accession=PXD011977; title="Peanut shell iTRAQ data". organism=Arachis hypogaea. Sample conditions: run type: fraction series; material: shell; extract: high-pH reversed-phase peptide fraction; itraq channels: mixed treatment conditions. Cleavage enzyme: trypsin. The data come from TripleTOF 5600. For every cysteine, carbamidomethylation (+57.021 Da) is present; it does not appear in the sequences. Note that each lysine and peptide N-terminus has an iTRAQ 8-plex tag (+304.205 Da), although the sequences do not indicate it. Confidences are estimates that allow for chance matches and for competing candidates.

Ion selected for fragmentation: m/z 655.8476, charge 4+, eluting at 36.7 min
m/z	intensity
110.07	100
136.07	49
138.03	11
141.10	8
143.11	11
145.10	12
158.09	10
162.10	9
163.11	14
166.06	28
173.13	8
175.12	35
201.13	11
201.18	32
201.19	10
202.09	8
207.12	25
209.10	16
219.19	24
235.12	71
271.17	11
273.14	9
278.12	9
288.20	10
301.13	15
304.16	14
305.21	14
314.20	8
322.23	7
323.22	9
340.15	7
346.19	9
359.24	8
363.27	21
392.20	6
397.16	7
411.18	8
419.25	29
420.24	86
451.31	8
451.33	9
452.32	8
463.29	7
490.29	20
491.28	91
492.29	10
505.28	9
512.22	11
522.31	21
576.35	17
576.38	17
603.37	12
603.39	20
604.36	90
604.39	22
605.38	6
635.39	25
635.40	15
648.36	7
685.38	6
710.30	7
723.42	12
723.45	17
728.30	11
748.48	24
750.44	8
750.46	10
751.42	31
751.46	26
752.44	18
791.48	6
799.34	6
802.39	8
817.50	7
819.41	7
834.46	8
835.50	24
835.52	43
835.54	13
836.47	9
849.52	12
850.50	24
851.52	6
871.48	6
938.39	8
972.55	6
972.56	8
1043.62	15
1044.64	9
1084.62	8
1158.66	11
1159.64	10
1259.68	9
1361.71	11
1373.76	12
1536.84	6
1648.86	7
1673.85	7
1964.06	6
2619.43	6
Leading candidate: N(+0.98)ALFVPHYNTN(+0.98)AHSIIYALR
How sure: 0.65
Alternative assignments: N(+0.98)ALFVPHYNTNAHSIIYALR via the M+1 peak - 0.25; N(+0.98)ALFVPHYN(+0.98)TNAHSIIYALR - 0.05
Ions assigned, assuming the first: 491.28 b2, 604.36 b3, 420.24 b1, 136.07 Imm-Y, 175.12 y1, 751.42 b4, 635.39 y5, 748.48 y6, 850.50 b5, 835.50 y7, 522.31 y4, 1043.62 y9, 305.21 cleaved tag, 728.30 internal PHYNTN(+0.98), 1361.71 b9, 288.20 y2, 158.09 y1-NH3, 505.28 y4-NH3, 1259.68 y11, 359.24 y3, 972.56 y8, 1084.62 b7, 817.50 y7-H2O, 463.29 a2, 1673.85 y14, 1648.86 b12